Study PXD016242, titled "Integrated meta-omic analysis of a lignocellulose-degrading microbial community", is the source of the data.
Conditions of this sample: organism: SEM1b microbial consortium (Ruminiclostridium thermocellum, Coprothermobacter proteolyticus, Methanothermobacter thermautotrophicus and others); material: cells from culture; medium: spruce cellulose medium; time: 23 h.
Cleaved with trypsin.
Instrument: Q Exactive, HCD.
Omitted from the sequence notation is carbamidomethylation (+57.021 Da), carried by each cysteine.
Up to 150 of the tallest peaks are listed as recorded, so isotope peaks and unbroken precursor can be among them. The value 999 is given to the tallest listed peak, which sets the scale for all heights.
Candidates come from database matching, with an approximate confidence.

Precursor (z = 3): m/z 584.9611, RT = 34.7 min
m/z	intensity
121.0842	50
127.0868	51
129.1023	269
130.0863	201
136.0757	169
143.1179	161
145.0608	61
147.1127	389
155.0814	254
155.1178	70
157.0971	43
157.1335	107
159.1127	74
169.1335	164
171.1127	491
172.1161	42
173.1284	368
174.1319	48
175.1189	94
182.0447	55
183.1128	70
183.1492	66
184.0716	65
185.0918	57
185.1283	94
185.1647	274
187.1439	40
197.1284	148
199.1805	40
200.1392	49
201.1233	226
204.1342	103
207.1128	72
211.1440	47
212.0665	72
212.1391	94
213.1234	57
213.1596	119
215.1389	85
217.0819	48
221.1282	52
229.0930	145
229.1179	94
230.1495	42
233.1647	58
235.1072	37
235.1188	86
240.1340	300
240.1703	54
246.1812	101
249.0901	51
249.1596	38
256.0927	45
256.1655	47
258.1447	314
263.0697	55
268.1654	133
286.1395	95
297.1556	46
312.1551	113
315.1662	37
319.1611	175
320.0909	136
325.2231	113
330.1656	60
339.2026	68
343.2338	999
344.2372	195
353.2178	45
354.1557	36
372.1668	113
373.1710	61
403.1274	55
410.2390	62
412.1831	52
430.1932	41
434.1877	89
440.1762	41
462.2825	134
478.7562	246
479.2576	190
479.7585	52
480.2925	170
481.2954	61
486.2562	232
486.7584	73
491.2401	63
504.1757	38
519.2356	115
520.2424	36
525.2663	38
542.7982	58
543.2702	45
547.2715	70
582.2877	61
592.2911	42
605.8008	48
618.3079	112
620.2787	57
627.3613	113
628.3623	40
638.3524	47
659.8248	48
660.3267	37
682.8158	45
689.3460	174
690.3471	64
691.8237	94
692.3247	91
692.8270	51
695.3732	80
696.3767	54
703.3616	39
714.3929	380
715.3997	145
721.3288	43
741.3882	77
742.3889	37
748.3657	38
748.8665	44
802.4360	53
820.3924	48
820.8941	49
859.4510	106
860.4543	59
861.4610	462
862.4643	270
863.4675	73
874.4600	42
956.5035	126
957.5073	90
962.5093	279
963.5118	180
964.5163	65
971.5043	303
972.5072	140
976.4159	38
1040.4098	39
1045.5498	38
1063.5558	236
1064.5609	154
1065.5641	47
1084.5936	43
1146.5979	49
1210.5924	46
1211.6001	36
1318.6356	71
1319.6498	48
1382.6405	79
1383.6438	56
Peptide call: IGSLGDM[Oxidation]TTFSFHPVK
How sure: firm
Also possible: -
PTMs: oxidation on M7; Calculated mass: 1751.8553 Da; Share of listed intensity explained: 50%; Cleavages seen: 14 of 15; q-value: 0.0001; Species: Acetivibrio thermocellus; Measured neutral mass: 1751.861 Da; Residues the ladder does not order: G5-D6
Peak assignments: 129.1023 y1-18, 130.0863 y1-17, 143.1179 a2, 147.1127 y1, 171.1127 b2, 172.1161 b2 M+1, 230.1495 a3, 240.1340 b3-18, 246.1812 y2, 258.1447 b3, 286.1395 int. LGD, 315.1662 int. GSLG, 320.0909 int. GDM[Oxidation], 325.2231 y3-18, 343.2338 y3, 344.2372 y3 M+1, 353.2178 b4-18, 354.1557 int. SFH-18, 372.1668 int. SFH, 373.1710 int. SLGD, 410.2390 b5-18, 462.2825 y4-18, 480.2925 y4, 481.2954 y4 M+1, 519.2356 int. FSFH, 520.2424 int. FSFH M+1, 525.2663 b6-18, 605.8008 y10^2, 627.3613 y5, 628.3623 y5 M+1, 659.8248 y12-64^2, 660.3267 y12-64^2 M+1, 682.8158 y12-18^2, 691.8237 y12^2, 692.3247 y12^2 M+1, 692.8270 y12^2 M+2, 714.3929 y6, 715.3997 y6 M+1, 748.3657 y13^2, 748.8665 y13^2 M+1, 820.3924 y15^2, 820.8941 y15^2 M+1, 861.4610 y7, 862.4643 y7 M+1, 863.4675 y7 M+2, 962.5093 y8, 963.5118 y8 M+1, 964.5163 y8 M+2, 1045.5498 y9-18, 1063.5558 y9, 1064.5609 y9 M+1, 1065.5641 y9 M+2, 1146.5979 y10-64, 1210.5924 y10, 1211.6001 y10 M+1, 1318.6356 y12-64, 1319.6498 y12-64 M+1, 1382.6405 y12, 1383.6438 y12 M+1